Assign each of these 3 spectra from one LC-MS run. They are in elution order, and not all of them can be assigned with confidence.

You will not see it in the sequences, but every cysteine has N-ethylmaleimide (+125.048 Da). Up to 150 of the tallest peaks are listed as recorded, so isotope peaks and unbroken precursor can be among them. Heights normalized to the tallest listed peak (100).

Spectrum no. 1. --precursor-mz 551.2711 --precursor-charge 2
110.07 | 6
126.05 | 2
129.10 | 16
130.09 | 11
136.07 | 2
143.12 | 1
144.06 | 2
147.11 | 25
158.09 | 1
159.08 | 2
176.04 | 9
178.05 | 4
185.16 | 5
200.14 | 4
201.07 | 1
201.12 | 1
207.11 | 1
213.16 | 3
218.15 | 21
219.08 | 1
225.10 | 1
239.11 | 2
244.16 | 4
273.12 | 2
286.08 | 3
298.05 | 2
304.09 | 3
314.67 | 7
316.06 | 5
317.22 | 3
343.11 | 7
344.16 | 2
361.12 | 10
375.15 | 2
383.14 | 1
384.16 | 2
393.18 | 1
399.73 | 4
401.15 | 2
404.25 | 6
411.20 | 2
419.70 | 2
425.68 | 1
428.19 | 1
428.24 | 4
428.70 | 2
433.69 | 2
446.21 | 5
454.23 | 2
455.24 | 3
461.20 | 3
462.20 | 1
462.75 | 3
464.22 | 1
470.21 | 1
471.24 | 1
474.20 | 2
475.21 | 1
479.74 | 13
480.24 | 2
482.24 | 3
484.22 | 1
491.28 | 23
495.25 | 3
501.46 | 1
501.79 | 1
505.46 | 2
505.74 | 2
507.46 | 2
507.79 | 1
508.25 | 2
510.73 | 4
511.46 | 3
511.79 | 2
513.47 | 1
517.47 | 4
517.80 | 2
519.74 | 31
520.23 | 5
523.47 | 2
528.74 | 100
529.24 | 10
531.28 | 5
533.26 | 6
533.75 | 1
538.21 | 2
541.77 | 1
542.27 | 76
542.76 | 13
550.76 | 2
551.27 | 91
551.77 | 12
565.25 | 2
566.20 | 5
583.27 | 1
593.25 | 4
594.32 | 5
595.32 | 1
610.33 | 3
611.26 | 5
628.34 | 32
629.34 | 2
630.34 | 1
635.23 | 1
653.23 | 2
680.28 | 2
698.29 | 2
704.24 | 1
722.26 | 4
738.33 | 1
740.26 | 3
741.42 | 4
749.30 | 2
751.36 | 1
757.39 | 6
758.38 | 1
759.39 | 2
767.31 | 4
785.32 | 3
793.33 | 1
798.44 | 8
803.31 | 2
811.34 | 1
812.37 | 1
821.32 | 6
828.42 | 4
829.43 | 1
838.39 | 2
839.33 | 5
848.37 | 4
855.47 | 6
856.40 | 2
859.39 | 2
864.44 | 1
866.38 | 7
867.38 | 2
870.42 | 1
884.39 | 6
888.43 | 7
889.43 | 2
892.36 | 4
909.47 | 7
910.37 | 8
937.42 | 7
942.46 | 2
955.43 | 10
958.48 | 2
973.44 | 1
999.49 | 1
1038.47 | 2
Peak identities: 129.10 y1-H2O, 130.09 y1-NH3, 136.07 Y immonium, 147.11 y1, 159.08 b2, 273.12 b3, 344.16 b4, 495.25 y4, 541.77 p-H2O(2+), 542.27 p-NH3(2+), 542.76 p-NH3(2+) M+1, 594.32 y5, 595.32 y5 M+1, 757.39 y6, 828.42 y7, 829.43 y7 M+1, 942.46 y8, 999.49 y9
Best hit: TGNAYVNSFK via the M+1 peak (0.75); else something else (0.25)

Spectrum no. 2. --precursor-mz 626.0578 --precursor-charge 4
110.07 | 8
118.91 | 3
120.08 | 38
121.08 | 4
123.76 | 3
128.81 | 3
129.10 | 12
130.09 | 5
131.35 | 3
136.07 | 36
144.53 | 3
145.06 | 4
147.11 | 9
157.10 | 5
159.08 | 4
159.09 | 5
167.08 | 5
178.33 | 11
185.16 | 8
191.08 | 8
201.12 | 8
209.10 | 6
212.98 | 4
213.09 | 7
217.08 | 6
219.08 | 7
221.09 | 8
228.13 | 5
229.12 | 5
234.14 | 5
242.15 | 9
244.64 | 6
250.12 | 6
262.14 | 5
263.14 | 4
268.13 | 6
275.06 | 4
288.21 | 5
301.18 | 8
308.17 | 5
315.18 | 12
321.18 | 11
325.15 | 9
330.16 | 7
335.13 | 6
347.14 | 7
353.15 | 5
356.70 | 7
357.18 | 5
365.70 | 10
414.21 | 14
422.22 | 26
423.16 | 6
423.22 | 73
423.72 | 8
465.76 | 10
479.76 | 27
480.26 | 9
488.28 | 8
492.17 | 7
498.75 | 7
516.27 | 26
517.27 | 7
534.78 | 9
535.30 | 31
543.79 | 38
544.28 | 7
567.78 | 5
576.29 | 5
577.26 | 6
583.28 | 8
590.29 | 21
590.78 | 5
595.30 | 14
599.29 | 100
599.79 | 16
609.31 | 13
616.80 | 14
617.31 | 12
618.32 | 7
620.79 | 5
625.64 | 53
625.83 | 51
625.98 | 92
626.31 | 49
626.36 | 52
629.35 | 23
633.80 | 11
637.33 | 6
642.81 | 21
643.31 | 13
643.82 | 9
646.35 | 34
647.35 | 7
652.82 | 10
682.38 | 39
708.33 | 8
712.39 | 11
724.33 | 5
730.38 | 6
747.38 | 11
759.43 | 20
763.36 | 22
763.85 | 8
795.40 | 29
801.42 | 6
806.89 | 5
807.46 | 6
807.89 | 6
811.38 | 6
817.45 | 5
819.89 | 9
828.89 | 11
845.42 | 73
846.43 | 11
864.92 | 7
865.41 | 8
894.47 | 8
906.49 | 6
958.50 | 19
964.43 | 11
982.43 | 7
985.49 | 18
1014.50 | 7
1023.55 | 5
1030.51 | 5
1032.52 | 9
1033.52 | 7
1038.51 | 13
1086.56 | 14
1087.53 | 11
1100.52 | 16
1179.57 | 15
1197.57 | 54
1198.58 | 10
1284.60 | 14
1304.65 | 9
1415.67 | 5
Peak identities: 110.07 H immonium, 120.08 F immonium, 121.08 F immonium M+1, 129.10 y1-H2O, 130.09 y1-NH3, 136.07 Y immonium, 147.11 y1, 191.08 MS-CO internal, 201.12 DL-CO internal, 209.10 b2, 213.09 PD internal, 217.08 TD internal, 219.08 MS internal, 229.12 DL internal, 234.14 y2, 242.15 LQ internal, 308.17 HGI internal, 315.18 b6(2+), 321.18 y3, 330.16 ITD internal, 347.14 QMS internal, 353.15 PDGT(-h2o) internal, 356.70 b7-H2O(2+), 365.70 b7(2+), 414.21 b8-H2O(2+), 422.22 y4, 423.22 b8(2+), 479.76 b9(2+), 480.26 b9(2+) M+1, 516.27 b5, 517.27 b5 M+1, 534.78 b10-H2O(2+), 535.30 y5, 543.79 b10(2+), 544.28 b10(2+) M+1, 590.29 y11-H2O(2+), 590.78 y11-NH3(2+), 599.29 y11(2+), 599.79 y11(2+) M+1, 609.31 b11(2+), 629.35 b6, 633.80 y12-H2O(2+), 642.81 y12(2+), 643.31 y12(2+) M+1, 643.82 b12-H2O(2+), 652.82 b12(2+), 682.38 y6, 708.33 y13(2+), 712.39 b7-H2O, 763.36 y14-H2O(2+), 763.85 y14-H2O(2+) M+1, 819.89 b16-H2O(2+), 828.89 b16(2+), 845.42 b8, 846.43 b8 M+1, 958.50 b9, 985.49 y9, 1086.56 b10, 1100.52 y10, 1179.57 y11-H2O, 1197.57 y11, 1198.58 y11 M+1, 1284.60 y12
Best hit: AHHGIITDLQMSPDGT(-h2o)YFITSSK (0.50); else AHHGIITDLQMSPD(-h2o)GTYFITSSK (0.05); else something else (0.45)
The fragments leave the site open.

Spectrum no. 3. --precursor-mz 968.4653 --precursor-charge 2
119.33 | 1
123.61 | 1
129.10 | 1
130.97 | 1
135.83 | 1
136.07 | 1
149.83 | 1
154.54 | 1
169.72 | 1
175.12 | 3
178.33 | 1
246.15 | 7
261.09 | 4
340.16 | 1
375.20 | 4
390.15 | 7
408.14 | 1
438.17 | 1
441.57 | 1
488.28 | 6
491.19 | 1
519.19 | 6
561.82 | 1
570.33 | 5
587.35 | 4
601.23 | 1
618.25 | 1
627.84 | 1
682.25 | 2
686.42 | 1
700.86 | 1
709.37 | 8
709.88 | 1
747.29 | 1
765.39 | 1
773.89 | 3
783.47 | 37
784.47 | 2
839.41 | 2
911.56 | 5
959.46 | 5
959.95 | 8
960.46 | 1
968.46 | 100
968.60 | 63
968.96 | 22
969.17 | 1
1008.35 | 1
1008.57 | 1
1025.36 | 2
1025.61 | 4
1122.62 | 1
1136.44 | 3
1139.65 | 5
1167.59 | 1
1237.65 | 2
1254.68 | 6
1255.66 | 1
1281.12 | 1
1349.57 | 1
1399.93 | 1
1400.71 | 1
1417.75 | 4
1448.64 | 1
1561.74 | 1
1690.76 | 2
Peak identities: 136.07 Y immonium, 175.12 y1, 246.15 y2, 261.09 ME internal, 375.20 y3, 390.15 b3, 408.14 EYD internal, 488.28 y4, 491.19 a4, 519.19 b4, 561.82 y10-NH3(2+), 570.33 y10(2+), 587.35 y5, 627.84 y11(2+), 682.25 b5, 686.42 y6, 700.86 y12-NH3(2+), 709.37 y12(2+), 709.88 y12(2+) M+1, 773.89 y13(2+), 783.47 y7, 784.47 y7 M+1, 839.41 y14(2+), 911.56 y8, 959.46 p-H2O(2+), 959.95 p-NH3(2+), 960.46 p-NH3(2+) M+1, 1008.35 b8-NH3, 1008.57 y9-NH3, 1025.36 b8, 1025.61 y9, 1122.62 y10-NH3, 1136.44 b9-NH3, 1139.65 y10, 1237.65 y11-NH3, 1254.68 y11, 1349.57 b11, 1400.71 y12-NH3, 1417.75 y12, 1448.64 b12, 1561.74 b13, 1690.76 b14
Best hit: (pyro)-EFMEYDNNKPVVLEAR (0.75); else something else (0.25)

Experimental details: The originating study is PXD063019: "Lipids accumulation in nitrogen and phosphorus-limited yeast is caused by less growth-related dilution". The study's record names Yarrowia lipolytica and Rhodotorula toruloides. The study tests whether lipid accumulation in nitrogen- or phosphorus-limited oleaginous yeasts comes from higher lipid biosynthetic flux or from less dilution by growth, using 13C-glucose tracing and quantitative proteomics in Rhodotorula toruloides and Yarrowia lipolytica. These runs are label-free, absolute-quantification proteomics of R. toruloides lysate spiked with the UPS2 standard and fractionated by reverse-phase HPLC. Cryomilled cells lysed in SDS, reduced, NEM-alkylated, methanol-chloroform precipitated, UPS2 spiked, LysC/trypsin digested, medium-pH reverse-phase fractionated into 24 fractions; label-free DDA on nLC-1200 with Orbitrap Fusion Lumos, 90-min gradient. Sample conditions: strain: IFO0880; material: cells; method: label-free data-dependent acquisition, Orbitrap Fusion Lumos. Digestion of the proteins employed trypsin. Ions fragmented via HCD.